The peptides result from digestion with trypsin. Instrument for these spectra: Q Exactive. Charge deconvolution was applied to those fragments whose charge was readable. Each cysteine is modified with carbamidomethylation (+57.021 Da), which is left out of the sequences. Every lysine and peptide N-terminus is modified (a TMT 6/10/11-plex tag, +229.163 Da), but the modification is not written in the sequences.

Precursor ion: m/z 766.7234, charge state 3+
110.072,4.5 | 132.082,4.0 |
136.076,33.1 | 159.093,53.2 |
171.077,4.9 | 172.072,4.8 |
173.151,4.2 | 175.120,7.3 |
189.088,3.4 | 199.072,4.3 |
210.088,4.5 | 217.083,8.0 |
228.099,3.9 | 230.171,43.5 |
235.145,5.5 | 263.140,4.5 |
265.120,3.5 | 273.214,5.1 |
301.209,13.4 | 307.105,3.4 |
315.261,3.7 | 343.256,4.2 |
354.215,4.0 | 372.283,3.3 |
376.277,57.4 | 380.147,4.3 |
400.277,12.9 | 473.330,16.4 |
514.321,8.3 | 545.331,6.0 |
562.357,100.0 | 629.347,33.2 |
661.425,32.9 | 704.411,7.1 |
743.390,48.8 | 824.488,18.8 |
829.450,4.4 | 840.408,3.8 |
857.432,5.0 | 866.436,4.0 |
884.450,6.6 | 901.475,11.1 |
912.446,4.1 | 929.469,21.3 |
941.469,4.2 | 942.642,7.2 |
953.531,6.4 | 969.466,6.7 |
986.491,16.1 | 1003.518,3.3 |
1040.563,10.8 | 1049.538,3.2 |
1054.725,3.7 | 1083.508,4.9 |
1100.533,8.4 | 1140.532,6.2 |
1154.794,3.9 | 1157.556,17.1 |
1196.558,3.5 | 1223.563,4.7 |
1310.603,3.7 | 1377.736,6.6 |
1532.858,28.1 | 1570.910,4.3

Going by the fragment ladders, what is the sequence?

Precursor m/z 766.7234 at 3+ works out to 2297.148 Da neutral mass.

The y series goes from the C-terminus, and its starting value is water plus a proton (19.018):
y1 376.277: +357.259 = K(+229.16)
y2 562.357: +186.080 = W
y3 661.425: +99.068 = V
y4 824.488: +163.063 = Y
y5 953.531: +129.043 = E
y6 1040.563: +87.032 = S
From the last y ion to the intact peptide (MH+): 1257.59 = a gap (residues unknown)

b ladder (N-terminus first), start = proton (1.007):
b1 301.209: +300.202 = A with the terminal +229.16
b2 400.277: +99.068 = V
b3 514.321: +114.044 = N
b4 629.347: +115.026 = D
b5 743.390: +114.043 = N
b6 929.469: +186.079 = W
b7 986.491: +57.022 = G
b8 1100.533: +114.042 = N
b9 1157.556: +57.023 = G

Across the two ladders, b 1157.556 to the complement of y 1040.563: 101.04 = T

Spectrum assigned to AVNDNWGNGTSEYVWK (calc. 2297.148 Da).

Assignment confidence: 0.99
Fragment assignments:
136.08  immonium Y
159.09  immonium W
171.08  TS-H2O internal
172.07  GN internal
189.09  TS internal
199.07  SE-H2O internal
217.08  SE internal
230.17  intact tag
235.15  YV-CO internal
263.14  YV internal
273.21  a1
301.21  b1
372.28  a2
376.28  y1
380.15  SEY internal
400.28  b2
514.32  b3
545.33  y2-NH3
562.36  y2
629.35  b4
661.43  y3
743.39  b5
824.49  y4
901.48  a6
912.45  b6-NH3
929.47  b6
953.53  y5
969.47  b7-NH3
986.49  b7
1040.56  y6
1083.51  b8-NH3
1100.53  b8
1140.53  b9-NH3
1157.56  b9